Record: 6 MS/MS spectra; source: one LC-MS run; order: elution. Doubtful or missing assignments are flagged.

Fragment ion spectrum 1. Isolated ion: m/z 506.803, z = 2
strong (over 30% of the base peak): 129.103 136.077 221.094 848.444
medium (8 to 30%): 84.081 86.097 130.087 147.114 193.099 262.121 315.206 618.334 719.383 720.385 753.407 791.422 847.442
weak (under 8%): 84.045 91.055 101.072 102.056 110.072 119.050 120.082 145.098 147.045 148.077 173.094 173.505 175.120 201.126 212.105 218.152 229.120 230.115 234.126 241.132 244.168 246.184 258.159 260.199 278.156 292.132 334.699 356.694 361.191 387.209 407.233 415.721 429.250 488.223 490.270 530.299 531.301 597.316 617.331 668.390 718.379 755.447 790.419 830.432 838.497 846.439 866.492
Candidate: TRPQNVGIK (very likely, 90%)
Order not shown by the fragments: T1-R2, P3-N5, V6-G7
What each peak is:
| m/z | ion |
|---|---|
| 129.103 | y1-H2O |
| 147.114 | y1 |
| 84.081 | immonium K-NH3 |
| 86.097 | immonium L/I |
| 753.407 | b7 |
| 130.087 | y1-NH3 |
| 838.497 | a8 |
| 866.492 | b8 |
| 260.199 | y2 |
| 241.132 | b2-NH3 |
| 755.447 | y7 |
| 84.045 | immonium Q-NH3 |
| 597.316 | b5 |
| 101.072 | immonium Q |
| 258.159 | b2 |

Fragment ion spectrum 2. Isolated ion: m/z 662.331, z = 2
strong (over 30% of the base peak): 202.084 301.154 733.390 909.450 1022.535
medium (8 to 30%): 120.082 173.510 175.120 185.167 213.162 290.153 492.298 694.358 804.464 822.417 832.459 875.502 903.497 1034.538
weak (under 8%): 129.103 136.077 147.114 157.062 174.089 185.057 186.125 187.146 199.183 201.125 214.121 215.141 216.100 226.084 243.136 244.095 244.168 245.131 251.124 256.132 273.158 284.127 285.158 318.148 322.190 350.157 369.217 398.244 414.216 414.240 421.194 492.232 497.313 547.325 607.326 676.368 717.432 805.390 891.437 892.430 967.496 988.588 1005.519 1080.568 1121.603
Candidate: NELDSLYGGDLK (toss-up, 60%); something unlisted (toss-up, 40%)
What each peak is:
| m/z | ion |
|---|---|
| 244.095 | b2 |
| 129.103 | y1-H2O |
| 216.100 | a2 |
| 147.114 | y1 |
| 136.077 | immonium Y |
| 1080.568 | y10 |
| 226.084 | b2-H2O |
| 414.240 | y4-H2O |

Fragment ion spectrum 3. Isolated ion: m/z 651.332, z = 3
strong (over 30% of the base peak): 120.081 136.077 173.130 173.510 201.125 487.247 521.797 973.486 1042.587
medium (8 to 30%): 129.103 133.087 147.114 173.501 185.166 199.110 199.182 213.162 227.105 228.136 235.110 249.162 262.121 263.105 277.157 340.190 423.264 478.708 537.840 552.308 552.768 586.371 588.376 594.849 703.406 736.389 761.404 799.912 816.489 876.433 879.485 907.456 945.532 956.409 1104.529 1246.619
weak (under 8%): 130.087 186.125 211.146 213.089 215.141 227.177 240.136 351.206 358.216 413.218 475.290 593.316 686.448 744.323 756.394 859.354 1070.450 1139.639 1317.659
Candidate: VIVAGTLDINPDDDYGFK (very likely, 90%)
Order not shown by the fragments: V1-I2, V3-I9, D13-Y15, G16-F17
What each peak is:
| m/z | ion |
|---|---|
| 136.077 | immonium Y |
| 120.081 | immonium F |
| 185.166 | a2 |
| 956.409 | y8 |
| 147.114 | y1 |
| 213.162 | b2 |
| 129.103 | y1-H2O |
| 277.157 | y2-NH3 |
| 228.136 | internal VAG |
| 478.708 | y8²⁺ |
| 1070.450 | y9 |
| 130.087 | y1-NH3 |
| 859.354 | y7 |
| 351.206 | y3 |
| 744.323 | y6 |

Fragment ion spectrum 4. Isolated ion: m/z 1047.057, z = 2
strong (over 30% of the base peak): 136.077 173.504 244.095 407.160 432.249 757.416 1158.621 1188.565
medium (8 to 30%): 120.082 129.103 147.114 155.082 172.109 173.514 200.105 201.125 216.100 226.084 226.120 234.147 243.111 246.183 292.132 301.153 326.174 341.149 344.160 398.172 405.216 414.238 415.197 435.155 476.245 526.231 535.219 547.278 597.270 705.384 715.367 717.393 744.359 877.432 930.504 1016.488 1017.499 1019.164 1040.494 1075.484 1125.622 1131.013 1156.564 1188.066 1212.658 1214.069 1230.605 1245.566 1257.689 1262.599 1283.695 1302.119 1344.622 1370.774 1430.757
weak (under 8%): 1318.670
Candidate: STTYGNVLVLDNVIQATER (very likely, 90%)
Order not shown by the fragments: S1-V7, L10-D11, N12-V13, I14-Q15, T17-R19
What each peak is:
| m/z | ion |
|---|---|
| 1158.621 | y10 |
| 136.077 | immonium Y |
| 1370.774 | y12 |
| 1257.689 | y11 |
| 405.216 | y3 |
| 476.245 | y4 |
| 717.393 | y6 |
| 930.504 | y8 |

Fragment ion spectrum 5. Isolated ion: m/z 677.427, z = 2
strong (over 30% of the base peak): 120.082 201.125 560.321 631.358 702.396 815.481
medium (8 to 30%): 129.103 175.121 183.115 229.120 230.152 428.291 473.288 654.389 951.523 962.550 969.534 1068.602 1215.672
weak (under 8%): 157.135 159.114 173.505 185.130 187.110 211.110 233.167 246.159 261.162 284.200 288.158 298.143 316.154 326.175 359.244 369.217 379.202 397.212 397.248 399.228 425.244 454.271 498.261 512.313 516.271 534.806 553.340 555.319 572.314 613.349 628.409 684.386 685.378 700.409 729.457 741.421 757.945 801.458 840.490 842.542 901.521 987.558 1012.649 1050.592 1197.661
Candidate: LDIGLLTSLPLAK (very likely, 90%)
Order not shown by the fragments: L1-D2, S8-L9, P10-K13
What each peak is:
| m/z | ion |
|---|---|
| 201.125 | a2 |
| 229.120 | b2 |
| 129.103 | y1-H2O |
| 428.291 | y4 |
| 729.457 | y7 |
| 842.542 | y8 |
| 399.228 | b4 |
| 211.110 | b2-H2O |
| 1012.649 | y10 |
| 512.313 | b5 |
| 628.409 | y6 |

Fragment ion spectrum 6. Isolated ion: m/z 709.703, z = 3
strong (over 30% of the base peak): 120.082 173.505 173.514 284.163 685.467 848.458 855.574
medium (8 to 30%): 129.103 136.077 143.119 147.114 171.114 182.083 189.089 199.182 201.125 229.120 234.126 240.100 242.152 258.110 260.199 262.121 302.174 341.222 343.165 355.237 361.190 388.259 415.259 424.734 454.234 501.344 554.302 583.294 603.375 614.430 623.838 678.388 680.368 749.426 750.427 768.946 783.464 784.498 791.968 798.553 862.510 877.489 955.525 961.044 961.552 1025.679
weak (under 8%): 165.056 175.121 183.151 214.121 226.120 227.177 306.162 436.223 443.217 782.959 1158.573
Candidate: EQITFFNQGTLPAFDLTGK (very likely, 90%)
Order not shown by the fragments: E1-Q2, I3-T10, P12-A13, F14-G18
What each peak is:
| m/z | ion |
|---|---|
| 848.458 | y8 |
| 120.082 | immonium F |
| 424.734 | y8²⁺ |
| 147.114 | y1 |
| 961.552 | y9 |
| 129.103 | y1-H2O |
| 454.234 | b4-H2O |
| 240.100 | b2-H2O |
| 201.125 | y4-NH3²⁺ |
| 680.368 | y6 |
| 258.110 | b2 |

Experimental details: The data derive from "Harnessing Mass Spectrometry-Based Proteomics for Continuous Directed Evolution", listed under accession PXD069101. Sample species: Saccharomyces cerevisiae. Experimental condition: method: nano C18 LC, Orbitrap Fusion DDA, label-free. Digestion protease: trypsin. The fragments were produced by HCD.